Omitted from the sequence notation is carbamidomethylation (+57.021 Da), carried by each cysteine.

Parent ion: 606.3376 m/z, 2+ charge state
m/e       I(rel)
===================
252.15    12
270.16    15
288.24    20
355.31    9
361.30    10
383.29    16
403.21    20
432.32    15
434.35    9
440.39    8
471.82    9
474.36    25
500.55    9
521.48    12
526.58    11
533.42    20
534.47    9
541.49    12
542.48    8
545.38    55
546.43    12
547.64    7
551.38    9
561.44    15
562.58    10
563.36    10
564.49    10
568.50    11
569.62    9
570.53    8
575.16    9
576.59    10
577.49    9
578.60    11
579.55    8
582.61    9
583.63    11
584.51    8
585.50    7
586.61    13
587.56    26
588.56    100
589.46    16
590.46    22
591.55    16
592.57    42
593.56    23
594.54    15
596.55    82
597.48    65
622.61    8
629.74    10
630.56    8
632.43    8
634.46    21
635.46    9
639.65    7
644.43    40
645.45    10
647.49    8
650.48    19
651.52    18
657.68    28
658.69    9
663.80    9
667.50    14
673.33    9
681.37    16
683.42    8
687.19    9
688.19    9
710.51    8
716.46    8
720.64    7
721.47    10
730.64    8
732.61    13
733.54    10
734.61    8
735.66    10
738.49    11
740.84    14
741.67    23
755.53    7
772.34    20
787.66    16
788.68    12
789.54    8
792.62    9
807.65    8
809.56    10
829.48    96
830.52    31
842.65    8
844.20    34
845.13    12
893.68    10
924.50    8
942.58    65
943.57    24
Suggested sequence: [+42.0106]-QVIGQVAADLR
Certainty: likely, 75%
Peaks accounted for: 288.24: y2, 403.21: y3, 474.36: y4, 545.38: y5, 644.43: y6, 829.48: y8, 942.58: y9, 270.16: b2, 383.29: b3, 667.50: b6, 738.49: b7, 809.56: b8, 924.50: b9, 755.53: y7-NH3, 252.15: b2-H2O, 721.47: b7-NH3, 355.31: a3, 546.43: y5 iso1, 645.45: y6 iso1, 830.52: y8 iso1, 943.57: y9 iso1

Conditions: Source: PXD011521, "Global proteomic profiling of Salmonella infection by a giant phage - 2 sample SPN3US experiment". enzyme=trypsin. Instrument for these spectra: LTQ Orbitrap Velos. Low-resolution MS/MS; allow 0.5 m/z on fragment masses.